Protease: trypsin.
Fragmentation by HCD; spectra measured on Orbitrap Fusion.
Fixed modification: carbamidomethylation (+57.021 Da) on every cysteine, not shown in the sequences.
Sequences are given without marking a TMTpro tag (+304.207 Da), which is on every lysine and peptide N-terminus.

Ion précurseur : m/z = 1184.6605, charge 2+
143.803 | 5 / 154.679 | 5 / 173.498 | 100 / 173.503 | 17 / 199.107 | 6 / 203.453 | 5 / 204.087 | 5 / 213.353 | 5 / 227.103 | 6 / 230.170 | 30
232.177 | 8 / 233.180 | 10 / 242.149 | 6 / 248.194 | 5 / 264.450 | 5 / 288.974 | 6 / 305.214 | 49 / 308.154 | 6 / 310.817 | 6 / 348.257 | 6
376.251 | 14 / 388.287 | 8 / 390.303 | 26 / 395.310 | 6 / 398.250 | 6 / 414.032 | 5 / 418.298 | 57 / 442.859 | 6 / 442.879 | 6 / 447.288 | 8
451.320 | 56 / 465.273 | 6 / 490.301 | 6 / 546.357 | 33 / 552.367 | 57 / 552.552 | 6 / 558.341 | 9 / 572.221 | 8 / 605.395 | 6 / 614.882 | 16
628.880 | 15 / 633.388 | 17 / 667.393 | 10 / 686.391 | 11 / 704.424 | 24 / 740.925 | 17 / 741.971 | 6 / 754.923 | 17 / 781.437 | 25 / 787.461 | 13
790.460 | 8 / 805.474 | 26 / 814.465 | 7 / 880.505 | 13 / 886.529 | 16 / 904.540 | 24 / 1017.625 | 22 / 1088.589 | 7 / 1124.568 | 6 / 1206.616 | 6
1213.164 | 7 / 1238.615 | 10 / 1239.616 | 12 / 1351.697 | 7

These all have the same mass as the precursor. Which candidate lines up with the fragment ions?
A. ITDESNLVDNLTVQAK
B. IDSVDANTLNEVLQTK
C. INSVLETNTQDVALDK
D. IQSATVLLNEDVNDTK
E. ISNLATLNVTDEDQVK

Candidate D.

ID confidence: 0.99
Explained peaks: y1 = 451.320 | y2 = 552.367 | y3 = 667.393 | y4 = 781.437 | y5 = 880.505 | y7 = 1124.568 | y8 = 1238.615 | y9 = 1351.697 | b1 = 418.298 | b2 = 546.357 | b3 = 633.388 | b4 = 704.424 | b5 = 805.474 | b6 = 904.540 | b7 = 1017.625 | b5-H2O = 787.461 | b6-H2O = 886.529 | a1 = 390.303 | a3 = 605.395 | whole tag = 305.214 | y8 isotope = 1239.616